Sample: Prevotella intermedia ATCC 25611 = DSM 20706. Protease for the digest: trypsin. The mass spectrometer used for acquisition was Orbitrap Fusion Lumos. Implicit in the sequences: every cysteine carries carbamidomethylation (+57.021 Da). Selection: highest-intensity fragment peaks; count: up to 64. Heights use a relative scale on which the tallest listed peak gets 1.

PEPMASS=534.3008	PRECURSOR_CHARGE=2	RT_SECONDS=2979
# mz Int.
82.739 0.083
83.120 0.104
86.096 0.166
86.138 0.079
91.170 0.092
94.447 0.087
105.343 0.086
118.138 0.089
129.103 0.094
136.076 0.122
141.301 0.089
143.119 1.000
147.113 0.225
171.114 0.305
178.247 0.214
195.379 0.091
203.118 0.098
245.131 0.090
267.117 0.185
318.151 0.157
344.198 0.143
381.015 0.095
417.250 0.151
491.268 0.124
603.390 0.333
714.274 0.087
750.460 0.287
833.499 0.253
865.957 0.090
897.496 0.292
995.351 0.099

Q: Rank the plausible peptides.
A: GIM[Oxidation]FPFVIK
Confidence in the match: 0.99

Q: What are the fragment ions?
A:
86.096 → immonium L/I
129.103 → y1-H2O
143.119 → a2
147.113 → y1
171.114 → b2
245.131 → int(FP)
318.151 → b3
344.198 → int(PFV)
491.268 → int(FPFV)
603.390 → y5
750.460 → y6
833.499 → y7-CH4SO
897.496 → y7

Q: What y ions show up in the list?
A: y1, y5, y6 and y7.

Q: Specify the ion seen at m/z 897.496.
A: You are looking at y7 at m/z 897.496, which corresponds to the last 7 residues (MFPFVIK), charge 1+.

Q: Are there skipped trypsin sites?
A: None.

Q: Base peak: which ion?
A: m/z 143.119 is assigned as a2, that is, the first 2 residues (GI), charge 1+, minus CO.